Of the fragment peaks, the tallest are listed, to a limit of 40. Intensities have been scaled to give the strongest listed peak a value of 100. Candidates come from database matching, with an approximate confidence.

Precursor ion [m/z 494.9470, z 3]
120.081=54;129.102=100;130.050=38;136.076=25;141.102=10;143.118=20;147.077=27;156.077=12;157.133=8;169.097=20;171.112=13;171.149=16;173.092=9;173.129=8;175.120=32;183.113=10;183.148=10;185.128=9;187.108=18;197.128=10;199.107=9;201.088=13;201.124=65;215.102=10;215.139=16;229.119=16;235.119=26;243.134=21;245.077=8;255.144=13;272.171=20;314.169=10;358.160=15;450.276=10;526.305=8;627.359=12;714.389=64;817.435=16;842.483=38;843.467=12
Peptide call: VDIEAIKSQNLPR, probability 99%
Mods: none; Chemical formula: C64H111N19O21; Precursor error: -0.7 ppm; Neutral mass: 1481.819 Da; Stretches of unproven order: V1-D2, I3-I6, Q9-L11
Matched peaks:
120.081=54 [?];129.102=100 [?];130.050=38 [?];136.076=25 [?];141.102=10 [?];143.118=20 [?];147.077=27 [?];156.077=12 [?];157.133=8 [?];169.097=20 [?];171.112=13 [?];171.149=16 [?];173.092=9 [?];173.129=8 [?];175.120=32 [y1];183.113=10 [?];183.148=10 [?];185.128=9 [?];187.108=18 [a2];197.128=10 [?];199.107=9 [?];201.088=13 [?];201.124=65 [?];215.102=10 [b2];215.139=16 [?];229.119=16 [?];235.119=26 [?];243.134=21 [?];245.077=8 [?];255.144=13 [y2-17];272.171=20 [y2];314.169=10 [IEA internal];358.160=15 [DIE internal];450.276=10 [?];526.305=8 [?];627.359=12 [y5];714.389=64 [y6];817.435=16 [?];842.483=38 [y7];843.467=12 [?]

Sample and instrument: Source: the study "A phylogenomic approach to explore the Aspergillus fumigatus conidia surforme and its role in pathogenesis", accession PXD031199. Trypsin shaving of the conidial surface of four Aspergillus species (A. fumigatus, A. fischeri, A. oerlinghausenensis, A. lentulus) in resting and swollen (4 h germinated) conidia. The aim is to find surface proteins unique to A. fumigatus. Three biological replicates per species. Conditions of this sample: material: conidial surface peptides (trypsin shaving); medium: potato dextrose agar. Proteins were cut into peptides with trypsin. Mass spectrometer: Q Exactive HF.